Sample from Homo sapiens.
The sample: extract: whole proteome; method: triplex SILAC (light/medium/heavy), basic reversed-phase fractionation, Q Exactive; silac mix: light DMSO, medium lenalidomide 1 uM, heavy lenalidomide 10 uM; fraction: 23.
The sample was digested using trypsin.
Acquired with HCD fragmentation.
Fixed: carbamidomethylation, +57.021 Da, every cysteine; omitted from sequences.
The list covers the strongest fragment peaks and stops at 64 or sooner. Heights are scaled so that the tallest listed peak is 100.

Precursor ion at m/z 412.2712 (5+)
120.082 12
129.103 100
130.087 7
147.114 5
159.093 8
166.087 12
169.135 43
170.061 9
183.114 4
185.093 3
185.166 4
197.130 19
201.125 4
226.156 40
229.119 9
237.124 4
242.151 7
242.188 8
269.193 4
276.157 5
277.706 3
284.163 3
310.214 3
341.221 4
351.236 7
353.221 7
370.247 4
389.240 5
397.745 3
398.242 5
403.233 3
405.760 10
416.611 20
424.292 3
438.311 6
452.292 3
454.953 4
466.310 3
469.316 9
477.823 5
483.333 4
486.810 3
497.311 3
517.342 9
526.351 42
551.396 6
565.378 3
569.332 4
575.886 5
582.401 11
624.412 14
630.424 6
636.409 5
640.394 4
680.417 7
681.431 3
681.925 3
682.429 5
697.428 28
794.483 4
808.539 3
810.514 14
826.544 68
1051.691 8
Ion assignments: y1 +K at 147.11; y2 +E at 276.16; y3 +I at 389.24; y4 +K at 517.34; y5 +I at 630.42; y7 +PV at 826.54; y8(2+) +K at 477.82; y9 +P at 1051.69; y9(2+) at 526.35; y9(3+) at 351.24; y10(2+) +V at 575.89; y11(2+) +P at 624.41; y11(3+) at 416.61; y12(2+) +D at 681.93; y12(3+) at 454.95; b2 +IK at 242.19; b4 +LQ at 483.33; b5 +V at 582.40; b7 +LD at 810.51; b7(2+) at 405.76; y1-H2O at 129.10; y1-NH3 at 130.09; y7-H2O at 808.54; y8-NH3(2+) at 469.32; b3-H2O(2+) at 169.14; b4-NH3 at 466.31; b5-NH3 at 565.38; PV internal at 197.13; LD-CO internal at 201.13; PK internal at 226.16; LD internal at 229.12; LQ internal at 242.15; PVI internal at 310.21; LQV internal at 341.22; KLQ internal at 370.25; KPVI internal at 438.31; PVIKI internal at 551.40; y12(2+) M+1 at 682.43
Top candidate: IKLQVLDPVPKPVIKIEK
Confidence in the match: 98%
Mods: none
Elemental formula: C98H173N23O24
Mass error: +8.4 ppm
From protein: CD48 antigen (CD48, P09326)
Taxon: Homo sapiens
Neutral mass: 2056.320 Da